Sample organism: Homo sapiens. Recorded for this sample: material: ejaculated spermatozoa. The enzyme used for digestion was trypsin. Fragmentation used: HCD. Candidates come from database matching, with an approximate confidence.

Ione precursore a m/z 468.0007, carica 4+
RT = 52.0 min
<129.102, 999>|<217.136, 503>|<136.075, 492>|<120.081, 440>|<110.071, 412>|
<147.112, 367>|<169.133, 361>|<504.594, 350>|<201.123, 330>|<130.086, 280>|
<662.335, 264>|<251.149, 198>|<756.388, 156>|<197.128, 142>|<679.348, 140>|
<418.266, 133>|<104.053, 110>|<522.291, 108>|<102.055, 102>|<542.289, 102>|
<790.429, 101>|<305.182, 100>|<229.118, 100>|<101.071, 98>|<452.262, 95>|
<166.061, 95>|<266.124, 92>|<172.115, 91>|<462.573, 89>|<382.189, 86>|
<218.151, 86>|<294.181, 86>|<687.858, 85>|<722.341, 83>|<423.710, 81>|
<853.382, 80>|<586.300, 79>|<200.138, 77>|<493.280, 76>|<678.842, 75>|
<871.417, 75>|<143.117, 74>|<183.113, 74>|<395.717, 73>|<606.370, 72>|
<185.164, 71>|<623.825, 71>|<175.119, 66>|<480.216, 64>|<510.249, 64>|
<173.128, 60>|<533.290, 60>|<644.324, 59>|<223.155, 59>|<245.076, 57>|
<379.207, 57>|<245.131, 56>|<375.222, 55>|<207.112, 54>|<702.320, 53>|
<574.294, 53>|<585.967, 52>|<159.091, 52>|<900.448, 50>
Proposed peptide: IMIHQVDELKEDISAK (confidence 0.99)
Intensity explained: 67% | Backbone bonds with an ion: 14 of 15 | From protein: Cilia- and flagella-associated protein 58 (CFAP58, Q5T655) | Residues: 521-536 | Measured neutral mass: 1867.974 Da
Fragment annotation: 101.071 (immonium Q), 102.055 (immonium E), 104.053 (immonium M), 110.071 (immonium H), 129.102 (y1-H2O), 130.086 (y1-NH3), 147.112 (y1), 200.138 (y2-H2O), 201.123 (y2-NH3), 217.136 (a2), 218.151 (y2), 223.155 (int IH-CO), 229.118 (int DI), 245.076 (int DE), 245.131 (b2), 251.149 (int IH), 266.124 (int HQ), 305.182 (y3), 379.207 (int IHQ), 382.189 (int MIH), 395.717 (y7^2+), 418.266 (y4), 452.262 (y8^2+), 480.216 (int HQVD), 504.594 (y13^3+), 510.249 (int MIHQ), 533.290 (y5), 542.289 (y14^3+), 574.294 (y10^2+), 585.967 (y15^3+), 586.300 (y15^3+ isotope), 623.825 (y11^2+), 644.324 (y6-H2O), 662.335 (y6), 679.348 (y12-NH3^2+), 687.858 (y12^2+), 756.388 (y13^2+), 790.429 (y7)